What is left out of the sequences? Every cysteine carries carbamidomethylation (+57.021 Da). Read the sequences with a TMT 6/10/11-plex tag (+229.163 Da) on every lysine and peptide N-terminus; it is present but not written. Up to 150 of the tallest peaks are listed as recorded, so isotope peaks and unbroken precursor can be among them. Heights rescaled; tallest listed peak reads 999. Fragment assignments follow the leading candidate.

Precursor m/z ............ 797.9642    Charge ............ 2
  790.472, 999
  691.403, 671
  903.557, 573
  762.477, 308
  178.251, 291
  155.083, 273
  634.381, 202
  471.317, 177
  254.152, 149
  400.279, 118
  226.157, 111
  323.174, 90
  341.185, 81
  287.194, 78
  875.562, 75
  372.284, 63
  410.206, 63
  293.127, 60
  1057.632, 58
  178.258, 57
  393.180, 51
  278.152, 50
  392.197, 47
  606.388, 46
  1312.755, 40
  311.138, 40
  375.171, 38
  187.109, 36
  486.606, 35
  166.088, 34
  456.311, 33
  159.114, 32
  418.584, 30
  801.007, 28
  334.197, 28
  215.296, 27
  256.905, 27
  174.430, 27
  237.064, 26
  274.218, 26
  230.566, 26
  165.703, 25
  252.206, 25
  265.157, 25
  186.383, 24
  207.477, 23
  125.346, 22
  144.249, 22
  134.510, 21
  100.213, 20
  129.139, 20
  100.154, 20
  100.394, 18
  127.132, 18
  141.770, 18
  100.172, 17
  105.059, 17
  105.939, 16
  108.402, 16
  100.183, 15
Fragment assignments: y1 166.09, y2 265.16, b1 287.19, b2 400.28, b3 471.32, b4 634.38, b5 691.40, b6 790.47, b7 903.56, b9 1057.63, b12-H2O 1312.76, a2 372.28, a4 606.39, a6 762.48, a7 875.56, int. PG 155.08, int. VS-CO 159.11, int. VS 187.11, int. PGV 254.15, int. PGVS 341.19, reporter 127.13, reporter 129.14
Ranked matches:
1) GIAYGVIPGVSSVF: confident, 99%
Theoretical neutral mass: 1593.8969 Da | Mass error: +10.6 ppm | Taxon: Desulfitobacterium hafniense | Peptide ends: one end was not made by the enzyme | Order not fixed by the main ion series: P8-G9, V10-S12

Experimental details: Organism: Desulfitobacterium hafniense DCB-2. Sample conditions: strain: DCB-2; material: cells; extract: OFF-Gel peptide fraction; fraction: 05. The digesting enzyme was trypsin. The mass spectrometer used was Orbitrap Fusion Lumos, with HCD as the fragmentation method.